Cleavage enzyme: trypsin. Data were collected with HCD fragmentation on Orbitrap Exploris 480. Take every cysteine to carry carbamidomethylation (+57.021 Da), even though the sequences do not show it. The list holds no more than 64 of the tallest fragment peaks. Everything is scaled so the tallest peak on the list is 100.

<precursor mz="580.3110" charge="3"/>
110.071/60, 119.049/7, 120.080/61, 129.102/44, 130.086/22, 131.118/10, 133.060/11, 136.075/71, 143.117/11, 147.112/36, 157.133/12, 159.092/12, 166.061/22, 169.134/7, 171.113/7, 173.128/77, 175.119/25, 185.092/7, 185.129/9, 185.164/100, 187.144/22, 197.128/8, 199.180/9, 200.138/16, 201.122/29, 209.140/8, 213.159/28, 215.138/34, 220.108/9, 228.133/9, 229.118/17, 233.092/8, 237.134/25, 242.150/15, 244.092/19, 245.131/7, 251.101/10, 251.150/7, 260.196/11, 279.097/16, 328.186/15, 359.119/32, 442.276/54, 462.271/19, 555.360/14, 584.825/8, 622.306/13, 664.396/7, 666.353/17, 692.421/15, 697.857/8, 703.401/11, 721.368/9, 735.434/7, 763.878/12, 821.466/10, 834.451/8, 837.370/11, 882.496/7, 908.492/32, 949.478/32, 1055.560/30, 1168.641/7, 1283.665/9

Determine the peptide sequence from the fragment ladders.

For precursor m/z 580.3110 and charge 3+: neutral mass 1737.911 Da.

Here is the y series, read from the C-terminus and starting from water plus a proton (19.018):
y1 175.119: +156.101 = R
y 442.276: +267.157 = a gap that this step does not resolve
y 555.360: +113.084 = L/I
y 692.421: +137.061 = H
y 821.466: +129.045 = E
y 908.492: +87.026 = S
y 1055.560: +147.068 = F
y 1168.641: +113.081 = L/I
y 1283.665: +115.024 = D
Subtracting the last y ion from MH+: 455.25 = a gap that this step does not resolve

From the N-terminus, the b series, with one proton (1.007) as its origin:
b2 213.159: +212.152 = possibly L/I + V
b3 328.186: +115.027 = D

The complement of y 1283.665 lies 128.07 from b 328.186: Q

Combined: [gap 212.152]DQDLFSEHL[gap 267.157]R. These steps give only the mass of each gap. I and L are not distinguished.

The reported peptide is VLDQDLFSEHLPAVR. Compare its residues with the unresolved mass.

VL accounts for the 212.152 gap (calc. 212.152).
PAV accounts for the 267.157 gap (calc. 267.158).
Peptide mass: 1737.905 Da (calculated).

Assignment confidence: confident, 99%
Annotation: 110.071 (imm. H) | 120.080 (imm. F) | 175.119 (y1) | 185.164 (a2) | 213.159 (b2) | 328.186 (b3) | 359.119 (int(DQD)) | 442.276 (y4) | 555.360 (y5) | 584.825 (y10^2) | 692.421 (y6) | 697.857 (b12^2) | 763.878 (y13^2) | 821.466 (y7) | 908.492 (y8) | 1055.560 (y9) | 1168.641 (y10) | 1283.665 (y11)